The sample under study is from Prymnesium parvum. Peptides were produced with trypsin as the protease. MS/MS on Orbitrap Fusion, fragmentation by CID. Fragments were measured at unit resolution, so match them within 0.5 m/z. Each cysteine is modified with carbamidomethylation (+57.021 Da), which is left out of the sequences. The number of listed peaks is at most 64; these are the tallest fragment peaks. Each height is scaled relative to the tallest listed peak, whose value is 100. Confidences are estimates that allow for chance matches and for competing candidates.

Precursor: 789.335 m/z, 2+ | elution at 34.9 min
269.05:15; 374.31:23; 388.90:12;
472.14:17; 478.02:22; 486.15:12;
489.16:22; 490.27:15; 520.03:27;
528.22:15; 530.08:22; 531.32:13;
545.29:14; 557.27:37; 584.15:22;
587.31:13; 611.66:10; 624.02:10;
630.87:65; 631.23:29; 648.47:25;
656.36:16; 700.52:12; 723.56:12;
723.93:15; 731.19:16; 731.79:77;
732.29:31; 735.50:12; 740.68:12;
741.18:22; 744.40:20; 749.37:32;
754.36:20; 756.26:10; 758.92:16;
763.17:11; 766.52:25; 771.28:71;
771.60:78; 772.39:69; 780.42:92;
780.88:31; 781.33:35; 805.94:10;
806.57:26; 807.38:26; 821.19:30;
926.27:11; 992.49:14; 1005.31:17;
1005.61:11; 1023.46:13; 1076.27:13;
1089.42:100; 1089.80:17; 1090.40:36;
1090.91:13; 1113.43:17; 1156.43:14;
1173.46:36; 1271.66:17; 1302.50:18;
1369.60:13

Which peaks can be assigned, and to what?
520.03: y4 | 648.47: y5 +K | 749.37: y6 +T | 806.57: y7 +G | 992.49: y8 +W | 1089.42: y9 +P | 545.29: y9^2 | 630.87: y11^2 +GN | 731.79: y13^2 +SD | 489.16: b5 | 1173.46: b11 | 1302.50: b12 +E | 472.14: b5-NH3 | 754.36: b7-H2O | 1156.43: b11-NH3 | 780.42: precursor-H2O^2

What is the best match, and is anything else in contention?
DSDGNPWGTKDEEK (near certain)

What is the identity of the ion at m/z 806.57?
m/z 806.57 represents y7, namely the last 7 residues (GTKDEEK), charge 1+.